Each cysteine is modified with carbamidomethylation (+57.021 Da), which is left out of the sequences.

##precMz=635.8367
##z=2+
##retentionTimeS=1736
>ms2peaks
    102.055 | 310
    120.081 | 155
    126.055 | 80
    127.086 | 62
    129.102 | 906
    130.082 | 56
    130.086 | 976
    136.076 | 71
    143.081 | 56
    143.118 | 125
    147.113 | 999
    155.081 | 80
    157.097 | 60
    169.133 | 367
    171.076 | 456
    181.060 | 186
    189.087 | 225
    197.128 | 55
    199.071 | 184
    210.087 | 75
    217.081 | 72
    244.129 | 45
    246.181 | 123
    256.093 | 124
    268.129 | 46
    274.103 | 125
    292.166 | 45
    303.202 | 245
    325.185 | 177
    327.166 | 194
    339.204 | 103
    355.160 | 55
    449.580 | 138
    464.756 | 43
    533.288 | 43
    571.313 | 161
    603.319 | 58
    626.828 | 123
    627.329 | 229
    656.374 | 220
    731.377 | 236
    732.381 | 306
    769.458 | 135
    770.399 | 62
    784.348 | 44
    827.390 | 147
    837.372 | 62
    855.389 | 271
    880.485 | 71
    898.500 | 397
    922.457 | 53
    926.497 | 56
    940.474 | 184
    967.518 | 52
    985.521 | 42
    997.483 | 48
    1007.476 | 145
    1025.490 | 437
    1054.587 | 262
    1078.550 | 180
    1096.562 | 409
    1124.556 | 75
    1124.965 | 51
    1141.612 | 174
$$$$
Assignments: no ion series assigned
Top candidate: not identified
Measured neutral mass: 1269.659 Da

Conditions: The sample analysed here came from Homo sapiens. Recorded for this sample: material: Dupuytren's cord explant tissue; clinical group: Dupuytren's disease. Digestion protease: trypsin. Measured on Q Exactive.